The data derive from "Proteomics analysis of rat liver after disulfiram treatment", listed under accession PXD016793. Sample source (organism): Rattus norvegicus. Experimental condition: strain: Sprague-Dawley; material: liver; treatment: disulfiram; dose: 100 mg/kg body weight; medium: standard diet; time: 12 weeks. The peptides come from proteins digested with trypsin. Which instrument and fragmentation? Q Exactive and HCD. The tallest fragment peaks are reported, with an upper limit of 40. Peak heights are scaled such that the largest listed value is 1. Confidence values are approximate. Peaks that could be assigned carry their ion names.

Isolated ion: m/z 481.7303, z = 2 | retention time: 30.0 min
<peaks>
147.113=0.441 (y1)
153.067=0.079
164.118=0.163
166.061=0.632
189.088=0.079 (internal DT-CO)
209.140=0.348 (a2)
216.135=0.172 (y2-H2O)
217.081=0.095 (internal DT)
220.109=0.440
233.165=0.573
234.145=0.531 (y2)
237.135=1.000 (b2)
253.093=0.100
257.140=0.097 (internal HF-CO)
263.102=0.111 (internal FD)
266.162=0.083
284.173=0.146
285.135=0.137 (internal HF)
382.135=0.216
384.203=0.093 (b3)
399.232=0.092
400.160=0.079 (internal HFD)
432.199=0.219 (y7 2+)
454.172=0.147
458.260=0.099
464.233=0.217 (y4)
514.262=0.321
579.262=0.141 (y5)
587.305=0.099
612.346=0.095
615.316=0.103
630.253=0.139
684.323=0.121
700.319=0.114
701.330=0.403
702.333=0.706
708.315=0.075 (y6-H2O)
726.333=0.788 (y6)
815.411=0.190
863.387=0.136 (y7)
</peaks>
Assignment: VHFDTESK
Probability: 90%
Matched intensity: 48%
Bonds covered: 6 of 7
Organism: Rattus norvegicus
Neutral mass: 961.446 Da
Residues the ladder does not order: T5-E6